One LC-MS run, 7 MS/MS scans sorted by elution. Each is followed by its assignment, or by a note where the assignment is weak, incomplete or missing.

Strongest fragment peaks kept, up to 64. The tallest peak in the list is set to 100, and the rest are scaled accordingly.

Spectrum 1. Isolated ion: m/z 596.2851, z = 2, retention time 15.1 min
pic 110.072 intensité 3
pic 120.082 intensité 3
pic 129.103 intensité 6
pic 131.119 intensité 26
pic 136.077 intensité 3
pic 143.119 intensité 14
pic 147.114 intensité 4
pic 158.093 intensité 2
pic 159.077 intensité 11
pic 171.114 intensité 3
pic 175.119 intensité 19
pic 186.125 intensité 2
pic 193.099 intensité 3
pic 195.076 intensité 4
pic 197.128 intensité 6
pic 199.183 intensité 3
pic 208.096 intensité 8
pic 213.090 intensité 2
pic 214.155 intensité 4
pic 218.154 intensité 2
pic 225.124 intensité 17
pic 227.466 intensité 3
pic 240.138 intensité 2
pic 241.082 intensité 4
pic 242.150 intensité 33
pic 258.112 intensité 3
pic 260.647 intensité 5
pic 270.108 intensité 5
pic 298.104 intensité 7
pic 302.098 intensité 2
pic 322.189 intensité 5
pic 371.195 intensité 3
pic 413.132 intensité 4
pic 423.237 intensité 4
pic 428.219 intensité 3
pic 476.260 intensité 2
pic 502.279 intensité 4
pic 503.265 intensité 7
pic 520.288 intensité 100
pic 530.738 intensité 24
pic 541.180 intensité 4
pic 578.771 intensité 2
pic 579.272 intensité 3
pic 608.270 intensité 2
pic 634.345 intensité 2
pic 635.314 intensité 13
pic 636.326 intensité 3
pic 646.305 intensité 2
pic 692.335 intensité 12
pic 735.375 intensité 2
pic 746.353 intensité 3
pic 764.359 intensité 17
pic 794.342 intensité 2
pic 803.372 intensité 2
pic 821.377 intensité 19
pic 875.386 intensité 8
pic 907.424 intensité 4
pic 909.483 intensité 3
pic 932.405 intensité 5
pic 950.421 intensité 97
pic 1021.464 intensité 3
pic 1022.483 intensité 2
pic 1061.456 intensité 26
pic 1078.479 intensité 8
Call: LQEED[Carbamidomethyl]PTFR (confidence 40%); else LQEE[Carbamidomethyl]DPTFR (confidence 25%); else LQE[Carbamidomethyl]EDPTFR (confidence 10%)
The fragments leave the site open.
Neutral mass: 1190.556 Da
Interpreted peaks for the leading candidate: 520.288 (y4), 950.421 (y7), 242.150 (b2), 1061.456 (y8-NH3), 530.738 (y8-H2O(2+)), 175.119 (y1), 821.377 (y6), 225.124 (b2-NH3), 692.335 (y5), 1078.479 (y8), 503.265 (y4-NH3), 260.647 (y4(2+)), 322.189 (y2), 932.405 (y7-H2O), 270.108 (int D[Carbamidomethyl]P), 423.237 (y3), 214.155 (a2), 502.279 (y4-H2O), 120.082 (immonium F), 371.195 (b3), 158.093 (y1-NH3), 803.372 (y6-H2O), 302.098 (int ED[Carbamidomethyl])

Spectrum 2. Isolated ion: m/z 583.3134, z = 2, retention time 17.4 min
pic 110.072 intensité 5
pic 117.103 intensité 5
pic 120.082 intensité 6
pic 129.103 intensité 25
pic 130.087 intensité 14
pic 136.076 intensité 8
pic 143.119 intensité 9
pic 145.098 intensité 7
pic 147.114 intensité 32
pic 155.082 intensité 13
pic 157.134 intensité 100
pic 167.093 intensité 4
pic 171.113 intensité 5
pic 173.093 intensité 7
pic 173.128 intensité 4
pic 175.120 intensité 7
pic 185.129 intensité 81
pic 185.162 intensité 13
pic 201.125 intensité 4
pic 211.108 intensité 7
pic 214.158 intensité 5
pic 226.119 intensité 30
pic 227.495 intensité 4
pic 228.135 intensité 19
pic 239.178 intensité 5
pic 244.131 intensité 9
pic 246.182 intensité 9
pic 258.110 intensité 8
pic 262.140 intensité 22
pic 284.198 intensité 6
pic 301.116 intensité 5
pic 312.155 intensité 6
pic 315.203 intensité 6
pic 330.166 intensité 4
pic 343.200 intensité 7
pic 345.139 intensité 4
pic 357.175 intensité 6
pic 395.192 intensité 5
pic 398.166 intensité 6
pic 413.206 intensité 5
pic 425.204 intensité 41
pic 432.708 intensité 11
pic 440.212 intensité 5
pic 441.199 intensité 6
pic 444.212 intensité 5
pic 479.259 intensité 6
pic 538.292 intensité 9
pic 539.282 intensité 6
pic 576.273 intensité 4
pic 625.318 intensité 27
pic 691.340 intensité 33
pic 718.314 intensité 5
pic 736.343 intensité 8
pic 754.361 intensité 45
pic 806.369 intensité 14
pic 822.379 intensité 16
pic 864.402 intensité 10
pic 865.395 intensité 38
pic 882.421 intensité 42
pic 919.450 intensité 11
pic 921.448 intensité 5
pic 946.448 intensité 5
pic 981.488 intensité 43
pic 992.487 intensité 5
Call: GAGDKFTELVK as its M+1 isotope (confidence 65%)
Neutral mass: 1164.612 Da (M+1 peak)
Interpreted peaks: 147.114 (y1), 129.103 (y1-H2O), 806.369 (b8), 130.087 (y1-NH3), 919.450 (b9), 246.182 (y2), 120.082 (immonium F), 301.116 (b4), 576.273 (b6), 330.166 (b7-H2O(2+))

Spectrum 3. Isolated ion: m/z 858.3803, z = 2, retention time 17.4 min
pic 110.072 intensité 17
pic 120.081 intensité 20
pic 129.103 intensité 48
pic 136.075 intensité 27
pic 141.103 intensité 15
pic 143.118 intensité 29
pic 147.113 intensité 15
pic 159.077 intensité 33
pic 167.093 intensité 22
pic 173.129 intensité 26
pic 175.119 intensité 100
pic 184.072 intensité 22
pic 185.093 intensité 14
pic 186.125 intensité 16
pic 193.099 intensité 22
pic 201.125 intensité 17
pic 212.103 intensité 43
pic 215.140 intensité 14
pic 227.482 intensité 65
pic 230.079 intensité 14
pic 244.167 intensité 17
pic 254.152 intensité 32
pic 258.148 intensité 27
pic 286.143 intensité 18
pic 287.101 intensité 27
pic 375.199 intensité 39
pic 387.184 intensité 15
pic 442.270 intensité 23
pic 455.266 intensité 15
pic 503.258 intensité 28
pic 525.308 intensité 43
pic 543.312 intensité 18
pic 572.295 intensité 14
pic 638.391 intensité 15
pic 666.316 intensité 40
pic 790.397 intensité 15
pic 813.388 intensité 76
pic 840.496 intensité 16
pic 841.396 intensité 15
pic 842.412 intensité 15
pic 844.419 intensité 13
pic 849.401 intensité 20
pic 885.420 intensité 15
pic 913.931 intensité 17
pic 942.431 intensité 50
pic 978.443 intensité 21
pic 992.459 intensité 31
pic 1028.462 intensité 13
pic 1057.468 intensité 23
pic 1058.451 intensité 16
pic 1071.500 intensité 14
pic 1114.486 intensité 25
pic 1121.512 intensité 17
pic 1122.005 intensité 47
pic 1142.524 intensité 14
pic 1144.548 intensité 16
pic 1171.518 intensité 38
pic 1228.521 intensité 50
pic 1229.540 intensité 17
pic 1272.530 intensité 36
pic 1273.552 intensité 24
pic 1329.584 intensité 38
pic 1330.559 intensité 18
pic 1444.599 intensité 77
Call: ASIDTND[Carbamidomethyl]EFYQAER (confidence 70%)
Neutral mass: 1714.746 Da
Interpreted peaks: 175.119 (y1), 1444.599 (y11), 813.388 (y6), 942.431 (y7), 1228.521 (y9), 666.316 (y5), 375.199 (y3), 1329.584 (y10), 159.077 (b2), 254.152 (b3-H2O), 503.258 (y4), 136.075 (immonium Y), 1114.486 (y8), 120.081 (immonium F), 244.167 (a3), 387.184 (b4)

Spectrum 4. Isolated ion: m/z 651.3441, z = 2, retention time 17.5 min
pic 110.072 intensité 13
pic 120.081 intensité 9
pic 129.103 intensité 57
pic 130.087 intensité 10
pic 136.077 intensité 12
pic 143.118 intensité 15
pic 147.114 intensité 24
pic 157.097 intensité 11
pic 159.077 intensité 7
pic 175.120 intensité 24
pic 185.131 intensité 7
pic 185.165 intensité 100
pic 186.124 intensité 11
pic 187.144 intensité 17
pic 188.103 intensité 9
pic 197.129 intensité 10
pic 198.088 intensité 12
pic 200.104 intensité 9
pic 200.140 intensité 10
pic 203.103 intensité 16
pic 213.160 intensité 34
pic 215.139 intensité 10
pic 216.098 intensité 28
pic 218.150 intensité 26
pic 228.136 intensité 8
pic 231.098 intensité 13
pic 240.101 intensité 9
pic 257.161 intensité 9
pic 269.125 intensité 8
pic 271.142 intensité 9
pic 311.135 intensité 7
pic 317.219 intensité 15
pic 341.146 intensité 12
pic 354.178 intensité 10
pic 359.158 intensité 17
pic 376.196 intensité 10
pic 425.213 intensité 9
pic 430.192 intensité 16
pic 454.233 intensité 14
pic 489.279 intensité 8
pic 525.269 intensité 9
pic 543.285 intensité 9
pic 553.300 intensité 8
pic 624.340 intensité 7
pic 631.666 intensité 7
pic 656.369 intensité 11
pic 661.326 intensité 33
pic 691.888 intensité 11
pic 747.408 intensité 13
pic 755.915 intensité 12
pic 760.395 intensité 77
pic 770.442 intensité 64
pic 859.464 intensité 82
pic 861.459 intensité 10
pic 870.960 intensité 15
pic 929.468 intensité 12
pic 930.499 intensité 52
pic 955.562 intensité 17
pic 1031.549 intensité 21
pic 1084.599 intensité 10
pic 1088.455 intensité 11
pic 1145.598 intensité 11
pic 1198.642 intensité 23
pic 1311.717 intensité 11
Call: GVNTAVVD[Carbamidomethyl]ISNR (confidence 90%)
Mods: carbamidomethylation on D8
Neutral mass: 1300.674 Da
Interpreted peaks: 859.464 (y7), 760.395 (y6), 129.103 (a2), 930.499 (y8), 661.326 (y5), 175.120 (y1), 1031.549 (y9), 157.097 (b2), 1145.598 (y10), 376.196 (y3), 354.178 (b4-H2O), 425.213 (b5-H2O), 525.269 (b6-NH3), 271.142 (b3), 489.279 (y4), 624.340 (b7-NH3)

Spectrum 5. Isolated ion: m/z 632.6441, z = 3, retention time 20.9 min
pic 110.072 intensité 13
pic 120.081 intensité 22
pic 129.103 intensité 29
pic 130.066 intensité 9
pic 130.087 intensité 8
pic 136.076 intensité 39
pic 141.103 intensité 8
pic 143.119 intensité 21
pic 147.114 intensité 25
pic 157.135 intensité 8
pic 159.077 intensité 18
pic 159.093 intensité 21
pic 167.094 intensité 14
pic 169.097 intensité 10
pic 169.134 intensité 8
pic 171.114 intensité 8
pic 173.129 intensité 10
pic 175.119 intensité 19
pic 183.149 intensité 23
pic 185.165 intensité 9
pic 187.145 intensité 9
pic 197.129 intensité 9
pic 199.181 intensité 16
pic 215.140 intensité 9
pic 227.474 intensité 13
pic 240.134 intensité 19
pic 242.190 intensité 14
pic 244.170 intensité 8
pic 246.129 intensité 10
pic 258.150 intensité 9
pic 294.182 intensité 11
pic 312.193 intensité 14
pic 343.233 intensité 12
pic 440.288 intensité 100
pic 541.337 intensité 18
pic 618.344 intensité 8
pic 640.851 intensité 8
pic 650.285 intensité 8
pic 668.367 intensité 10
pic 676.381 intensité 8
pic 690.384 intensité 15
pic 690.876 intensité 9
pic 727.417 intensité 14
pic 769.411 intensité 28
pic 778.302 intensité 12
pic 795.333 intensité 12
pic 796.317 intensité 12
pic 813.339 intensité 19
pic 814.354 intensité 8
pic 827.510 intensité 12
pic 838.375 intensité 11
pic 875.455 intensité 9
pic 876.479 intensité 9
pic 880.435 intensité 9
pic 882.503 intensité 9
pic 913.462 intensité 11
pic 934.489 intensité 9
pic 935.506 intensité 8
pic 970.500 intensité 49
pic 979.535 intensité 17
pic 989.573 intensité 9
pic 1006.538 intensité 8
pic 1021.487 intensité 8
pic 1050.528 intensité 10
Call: Q[Deamidated]KYDNYIGGEWTPPVK (confidence 60%); else QKYDN[Deamidated]YIGGEWTPPVK (confidence 35%)
The fragments leave the site open.
Neutral mass: 1894.910 Da
Interpreted peaks for the leading candidate: 440.288 (y4), 970.500 (y9), 136.076 (immonium Y), 129.103 (y1-H2O), 147.114 (y1), 159.093 (immonium W), 240.134 (b2-H2O), 813.339 (b6), 541.337 (y5), 727.417 (y6), 795.333 (b6-H2O), 343.233 (y3), 796.317 (b6-NH3), 913.462 (y8), 294.182 (int PPV), 258.150 (b2), 650.285 (b5), 130.087 (y1-NH3)

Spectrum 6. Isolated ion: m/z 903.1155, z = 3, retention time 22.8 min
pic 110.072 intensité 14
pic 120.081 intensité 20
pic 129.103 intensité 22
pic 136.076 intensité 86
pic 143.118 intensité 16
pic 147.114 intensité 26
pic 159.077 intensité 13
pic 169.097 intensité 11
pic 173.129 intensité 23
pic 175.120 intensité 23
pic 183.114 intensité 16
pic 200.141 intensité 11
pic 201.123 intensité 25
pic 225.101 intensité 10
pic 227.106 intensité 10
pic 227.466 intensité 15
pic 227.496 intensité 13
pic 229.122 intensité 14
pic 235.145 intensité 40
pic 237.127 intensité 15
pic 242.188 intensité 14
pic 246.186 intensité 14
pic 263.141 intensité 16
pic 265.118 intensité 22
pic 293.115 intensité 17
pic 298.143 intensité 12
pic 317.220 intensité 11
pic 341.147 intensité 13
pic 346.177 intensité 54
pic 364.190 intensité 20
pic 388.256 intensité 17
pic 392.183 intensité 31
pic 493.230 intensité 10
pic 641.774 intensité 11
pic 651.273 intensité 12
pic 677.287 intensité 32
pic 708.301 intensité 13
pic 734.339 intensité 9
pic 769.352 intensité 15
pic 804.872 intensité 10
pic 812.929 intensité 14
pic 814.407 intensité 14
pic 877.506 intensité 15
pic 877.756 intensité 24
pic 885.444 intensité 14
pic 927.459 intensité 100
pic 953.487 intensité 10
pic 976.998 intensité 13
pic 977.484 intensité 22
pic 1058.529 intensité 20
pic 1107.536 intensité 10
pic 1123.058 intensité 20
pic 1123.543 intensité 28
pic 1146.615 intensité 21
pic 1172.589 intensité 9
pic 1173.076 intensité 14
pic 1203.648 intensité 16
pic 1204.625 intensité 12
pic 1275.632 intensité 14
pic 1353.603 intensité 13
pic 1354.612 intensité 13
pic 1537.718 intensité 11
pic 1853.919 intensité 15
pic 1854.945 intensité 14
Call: VTYVEYVPEATDHPNYE[Carbamidomethyl]AAIAAVK (confidence 25%); else VTYVEYVPEATD[Carbamidomethyl]HPNYEAAIAAVK (confidence 20%); else VTYVEYVPEATDH[Carbamidomethyl]PNYEAAIAAVK (confidence 20%)
The fragments leave the site open.
Neutral mass: 2706.325 Da
Interpreted peaks for the leading candidate: 927.459 (y17(2+)), 136.076 (immonium Y), 346.177 (b3-H2O), 235.145 (int YV-CO), 392.183 (int YVE), 147.114 (y1), 201.123 (b2), 173.129 (a2), 129.103 (y1-H2O), 265.118 (int TY), 1123.058 (y20(2+)), 364.190 (b3), 1058.529 (y19(2+)), 293.115 (int EY), 388.256 (y4), 183.114 (b2-H2O), 263.141 (int YV), 1203.648 (y11), 237.127 (int TY-CO), 1853.919 (y17), 110.072 (immonium H), 814.407 (y15(2+)), 246.186 (y2), 229.122 (int VE), 976.998 (y18(2+)), 298.143 (int PEA), 317.220 (y3), 493.230 (int TYVE), 227.106 (int PE), 1172.589 (y21(2+))

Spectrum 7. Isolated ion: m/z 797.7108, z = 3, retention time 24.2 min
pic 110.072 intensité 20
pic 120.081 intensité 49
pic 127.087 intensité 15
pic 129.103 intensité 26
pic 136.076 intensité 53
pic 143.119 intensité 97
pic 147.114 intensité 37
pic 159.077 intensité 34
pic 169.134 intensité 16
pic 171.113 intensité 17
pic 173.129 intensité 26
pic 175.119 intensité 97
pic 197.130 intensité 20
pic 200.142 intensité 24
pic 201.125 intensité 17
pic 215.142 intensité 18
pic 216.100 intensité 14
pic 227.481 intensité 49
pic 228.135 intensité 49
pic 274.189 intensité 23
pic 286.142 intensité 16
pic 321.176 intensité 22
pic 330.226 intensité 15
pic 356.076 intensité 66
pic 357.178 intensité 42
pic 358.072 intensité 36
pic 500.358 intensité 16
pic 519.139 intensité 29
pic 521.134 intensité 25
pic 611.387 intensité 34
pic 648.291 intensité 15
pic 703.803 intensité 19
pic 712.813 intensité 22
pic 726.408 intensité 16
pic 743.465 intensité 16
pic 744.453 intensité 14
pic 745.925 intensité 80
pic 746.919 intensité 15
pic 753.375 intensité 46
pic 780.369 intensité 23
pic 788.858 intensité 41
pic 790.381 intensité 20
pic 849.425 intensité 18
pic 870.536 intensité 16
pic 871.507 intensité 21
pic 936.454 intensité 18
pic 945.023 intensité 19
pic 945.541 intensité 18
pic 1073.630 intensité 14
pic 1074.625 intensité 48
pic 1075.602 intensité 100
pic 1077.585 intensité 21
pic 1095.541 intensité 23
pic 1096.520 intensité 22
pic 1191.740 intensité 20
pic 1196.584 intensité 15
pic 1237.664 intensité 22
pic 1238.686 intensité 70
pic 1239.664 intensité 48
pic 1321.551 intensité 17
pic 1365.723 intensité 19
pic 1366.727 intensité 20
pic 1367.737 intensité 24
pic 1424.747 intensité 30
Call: ELNAH[Carbamidomethyl]NISC[Carbamidomethyl]TVDNLGEFVSSK (confidence 25%); else [Carbamidomethyl]-ELNAHNISC[Carbamidomethyl]TVDNLGEFVSSK (confidence 10%)
The fragments leave the site open.
Neutral mass: 2390.111 Da
Interpreted peaks for the leading candidate: 120.081 (immonium F), 753.375 (y7), 357.178 (b3), 147.114 (y1), 129.103 (y1-H2O), 1095.541 (y10), 321.176 (y3), 110.072 (immonium H), 849.425 (b7), 215.142 (a2), 936.454 (b8)

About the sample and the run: Proteolysis was carried out with trypsin. The instrument in this experiment was Q Exactive HF; ions were fragmented by HCD.